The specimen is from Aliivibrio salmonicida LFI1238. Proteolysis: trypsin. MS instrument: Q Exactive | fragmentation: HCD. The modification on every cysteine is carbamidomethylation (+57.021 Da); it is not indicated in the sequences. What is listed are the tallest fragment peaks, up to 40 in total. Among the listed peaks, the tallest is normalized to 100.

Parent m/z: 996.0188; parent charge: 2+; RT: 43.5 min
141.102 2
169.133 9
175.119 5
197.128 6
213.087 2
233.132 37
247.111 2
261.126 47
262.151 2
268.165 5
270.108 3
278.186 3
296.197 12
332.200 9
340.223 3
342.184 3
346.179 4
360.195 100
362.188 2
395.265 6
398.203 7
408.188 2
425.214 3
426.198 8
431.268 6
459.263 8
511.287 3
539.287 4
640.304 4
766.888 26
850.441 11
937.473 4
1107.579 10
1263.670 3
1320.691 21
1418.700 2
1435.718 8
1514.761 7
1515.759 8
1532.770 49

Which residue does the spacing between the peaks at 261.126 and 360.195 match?
Gap: 99.069 | Match: valine (V) | Residue mass: 99.068

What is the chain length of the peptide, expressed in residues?
Peptide length = 19 residues.

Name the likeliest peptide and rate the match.
1. M[Oxidation]IVVPN[Deamidated]GGVIGSPITNYSR (confidence 99%)

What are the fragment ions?
y1 175.12; y2 262.15; y3 425.21; y5 640.30; y7 850.44; y8 937.47; y10 1107.58; y12 1263.67; y13 1320.69; y14 1435.72; y15 1532.77; y15²⁺ 766.89; b2 261.13; b3 360.20; b4 459.26; y3-NH3 408.19; y14-NH3 1418.70; y15-H2O 1514.76; b2-CH4SO 197.13; b3-CH4SO 296.20; b3-H2O 342.18; b4-CH4SO 395.27; a2 233.13; a3 332.20; a4 431.27; internal-PN[Deamidated] 213.09; internal-PN[Deamidated]G 270.11; internal-PN[Deamidated]GGV 426.20; y15-H2O M+1 1515.76

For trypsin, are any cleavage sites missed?
Zero missed sites.